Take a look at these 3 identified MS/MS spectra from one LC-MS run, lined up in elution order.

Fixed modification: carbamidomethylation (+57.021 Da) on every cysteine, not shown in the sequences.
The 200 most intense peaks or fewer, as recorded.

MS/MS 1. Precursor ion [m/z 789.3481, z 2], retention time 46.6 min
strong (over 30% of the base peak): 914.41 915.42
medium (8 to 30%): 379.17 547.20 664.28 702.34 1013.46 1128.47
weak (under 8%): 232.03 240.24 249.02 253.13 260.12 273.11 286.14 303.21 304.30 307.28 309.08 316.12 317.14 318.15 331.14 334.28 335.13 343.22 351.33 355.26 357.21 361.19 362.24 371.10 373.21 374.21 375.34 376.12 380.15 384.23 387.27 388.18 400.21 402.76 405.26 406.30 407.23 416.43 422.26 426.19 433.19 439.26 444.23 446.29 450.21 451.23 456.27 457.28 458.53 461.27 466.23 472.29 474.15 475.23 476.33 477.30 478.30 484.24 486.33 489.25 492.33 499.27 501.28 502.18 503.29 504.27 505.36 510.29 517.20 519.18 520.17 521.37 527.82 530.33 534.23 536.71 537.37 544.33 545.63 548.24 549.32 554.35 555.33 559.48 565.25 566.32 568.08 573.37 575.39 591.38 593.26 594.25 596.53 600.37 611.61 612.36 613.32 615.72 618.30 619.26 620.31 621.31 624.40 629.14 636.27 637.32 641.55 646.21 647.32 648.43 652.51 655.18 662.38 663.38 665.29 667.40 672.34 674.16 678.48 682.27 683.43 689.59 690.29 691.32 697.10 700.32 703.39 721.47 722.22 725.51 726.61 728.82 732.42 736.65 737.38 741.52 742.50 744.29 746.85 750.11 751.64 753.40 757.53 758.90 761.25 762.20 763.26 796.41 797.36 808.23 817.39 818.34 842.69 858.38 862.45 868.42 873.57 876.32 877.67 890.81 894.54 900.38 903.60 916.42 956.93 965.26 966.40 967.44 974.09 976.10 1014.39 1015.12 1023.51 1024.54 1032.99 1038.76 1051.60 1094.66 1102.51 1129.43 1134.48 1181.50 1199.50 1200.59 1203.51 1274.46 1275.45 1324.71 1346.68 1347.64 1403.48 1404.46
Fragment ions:
| m/z | ion |
|---|---|
| 476.33 | y4 |
| 702.34 | y6 +PE |
| 914.41 | y8 +PD |
| 1013.46 | y9 +V |
| 1128.47 | y10 +D |
| 1199.50 | y11 +A |
| 1346.68 | y12 +F |
| 379.17 | b3 +CAF |
| 450.21 | b4 +A |
| 565.25 | b5 +D |
| 664.28 | b6 +V |
| 700.32 | y13-H2O++ |
| 433.19 | b4-NH3 |
| 547.20 | b5-H2O |
| 646.21 | b6-H2O |
| 636.27 | a6 |
| 380.15 | b3 isotope |
| 451.23 | b4 isotope |
| 477.30 | y4 isotope |
| 548.24 | b5-H2O isotope |
| 566.32 | b5 isotope |
| 647.32 | b6-H2O isotope |
| 665.29 | b6 isotope |
| 703.39 | y6 isotope |
| 915.42 | y8 isotope |
| 1014.39 | y9 isotope |
| 1129.43 | y10 isotope |
| 1200.59 | y11 isotope |
| 1347.64 | y12 isotope |
Best candidate: CAFADVPDPETAER
Estimated probability: 99%
Could also be: none close
PTMs: only the fixed ones
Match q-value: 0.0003
From protein: Splicing factor TSR1 (TCDM_01758, V5B896)
Position in protein: 76-89
Protein's organism: Trypanosoma cruzi

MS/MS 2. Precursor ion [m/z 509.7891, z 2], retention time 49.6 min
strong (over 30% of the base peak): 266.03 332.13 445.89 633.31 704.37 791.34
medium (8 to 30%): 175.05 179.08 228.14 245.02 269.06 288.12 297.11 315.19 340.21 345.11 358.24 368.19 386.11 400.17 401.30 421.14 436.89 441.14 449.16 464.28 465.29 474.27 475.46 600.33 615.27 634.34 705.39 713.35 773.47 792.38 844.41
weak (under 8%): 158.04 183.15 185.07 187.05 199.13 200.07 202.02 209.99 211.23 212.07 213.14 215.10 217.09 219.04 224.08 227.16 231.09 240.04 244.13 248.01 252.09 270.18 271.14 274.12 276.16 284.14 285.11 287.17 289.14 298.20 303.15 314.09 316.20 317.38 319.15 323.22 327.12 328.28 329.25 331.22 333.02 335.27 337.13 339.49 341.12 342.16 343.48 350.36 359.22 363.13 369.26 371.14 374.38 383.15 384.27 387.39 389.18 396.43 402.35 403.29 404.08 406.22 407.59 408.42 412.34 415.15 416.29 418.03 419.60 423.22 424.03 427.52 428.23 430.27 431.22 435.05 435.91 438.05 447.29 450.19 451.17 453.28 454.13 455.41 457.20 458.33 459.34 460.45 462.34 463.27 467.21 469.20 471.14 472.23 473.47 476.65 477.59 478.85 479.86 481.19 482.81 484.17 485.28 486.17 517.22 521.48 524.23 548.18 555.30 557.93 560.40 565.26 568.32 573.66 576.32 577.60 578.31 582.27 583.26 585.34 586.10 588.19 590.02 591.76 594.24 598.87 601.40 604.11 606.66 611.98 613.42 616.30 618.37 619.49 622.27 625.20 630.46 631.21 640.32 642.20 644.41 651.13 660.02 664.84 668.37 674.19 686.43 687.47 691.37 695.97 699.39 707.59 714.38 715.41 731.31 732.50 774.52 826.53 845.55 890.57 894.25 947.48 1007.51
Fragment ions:
| m/z | ion |
|---|---|
| 175.05 | y1 +R |
| 288.12 | y2 +L |
| 401.30 | y3 +L |
| 633.31 | y5 +MT |
| 704.37 | y6 +A |
| 791.34 | y7 +S |
| 445.89 | y8++ +V |
| 947.48 | y9 +G |
| 474.27 | y9++ |
| 228.14 | b3 +AGV |
| 315.19 | b4 +S |
| 386.11 | b5 +A |
| 517.22 | b6 +M |
| 731.31 | b8 +TL |
| 844.41 | b9 +L |
| 271.14 | y2-NH3 |
| 615.27 | y5-H2O |
| 436.89 | y8-H2O++ |
| 297.11 | b4-H2O |
| 368.19 | b5-H2O |
| 600.33 | b7-H2O |
| 713.35 | b8-H2O |
| 287.17 | a4 |
| 369.26 | b5-H2O isotope |
| 402.35 | y3 isotope |
| 601.40 | b7-H2O isotope |
| 634.34 | y5 isotope |
| 705.39 | y6 isotope |
| 714.38 | b8-H2O isotope |
| 732.50 | b8 isotope |
| 792.38 | y7 isotope |
| 845.55 | b9 isotope |
Best candidate: AGVSAMTLLR
Estimated probability: 99%
Could also be: none close
PTMs: none
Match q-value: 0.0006

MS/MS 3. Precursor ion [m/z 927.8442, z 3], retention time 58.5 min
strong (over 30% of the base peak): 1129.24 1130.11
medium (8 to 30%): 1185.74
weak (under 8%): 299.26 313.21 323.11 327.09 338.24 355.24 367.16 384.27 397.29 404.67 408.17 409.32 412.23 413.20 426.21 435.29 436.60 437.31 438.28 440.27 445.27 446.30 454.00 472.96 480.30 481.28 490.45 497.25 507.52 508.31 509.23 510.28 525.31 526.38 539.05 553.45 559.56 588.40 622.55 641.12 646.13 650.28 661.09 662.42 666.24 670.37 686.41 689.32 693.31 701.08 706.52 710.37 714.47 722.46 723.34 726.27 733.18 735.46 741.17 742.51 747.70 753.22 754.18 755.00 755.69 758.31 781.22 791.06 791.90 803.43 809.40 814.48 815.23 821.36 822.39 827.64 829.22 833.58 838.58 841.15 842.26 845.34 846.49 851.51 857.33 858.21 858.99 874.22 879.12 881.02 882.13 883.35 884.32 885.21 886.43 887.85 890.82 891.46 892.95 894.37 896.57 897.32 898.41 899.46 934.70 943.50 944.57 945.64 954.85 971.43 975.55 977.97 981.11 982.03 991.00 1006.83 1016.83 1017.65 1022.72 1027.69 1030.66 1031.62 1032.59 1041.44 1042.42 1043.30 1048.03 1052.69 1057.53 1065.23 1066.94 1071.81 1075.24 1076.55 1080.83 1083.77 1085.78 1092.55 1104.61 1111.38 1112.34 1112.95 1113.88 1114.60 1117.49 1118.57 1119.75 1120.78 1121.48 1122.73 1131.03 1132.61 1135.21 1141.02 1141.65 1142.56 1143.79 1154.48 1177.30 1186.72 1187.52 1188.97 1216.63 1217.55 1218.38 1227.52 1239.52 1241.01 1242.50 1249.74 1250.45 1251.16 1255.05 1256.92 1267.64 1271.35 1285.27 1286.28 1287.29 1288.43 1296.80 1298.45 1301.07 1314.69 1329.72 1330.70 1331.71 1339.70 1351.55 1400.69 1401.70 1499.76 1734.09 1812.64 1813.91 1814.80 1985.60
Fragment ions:
| m/z | ion |
|---|---|
| 943.50 | y9 |
| 1030.66 | y10 +S |
| 1117.49 | y11 +S |
| 981.11 | y19++ |
| 1016.83 | y20++ +A |
| 1080.83 | y21++ +Q |
| 1129.24 | y22++ +P |
| 753.22 | y22+++ |
| 1185.74 | y23++ +L |
| 791.06 | y23+++ |
| 1249.74 | y24++ +Q |
| 1285.27 | y25++ +A |
| 857.33 | y25+++ |
| 525.31 | b5 |
| 526.38 | b5 isotope |
| 944.57 | y9 isotope |
| 1031.62 | y10 isotope |
| 1118.57 | y11 isotope |
Best candidate: LVAQLPQALSTCVAIVSSPSAQDGLKK
Estimated probability: 90%
Could also be: none close
PTMs: only the fixed ones
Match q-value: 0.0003

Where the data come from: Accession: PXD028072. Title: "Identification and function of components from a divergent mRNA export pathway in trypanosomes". Species of origin: Trypanosoma cruzi Dm28c. Recorded for this sample: strain: Dm28c; treatment: pull-down bait TcSub2. Proteolysis: trypsin. Run on LTQ Orbitrap XL ETD. Fragment masses are of low resolution, good to about 0.5 m/z.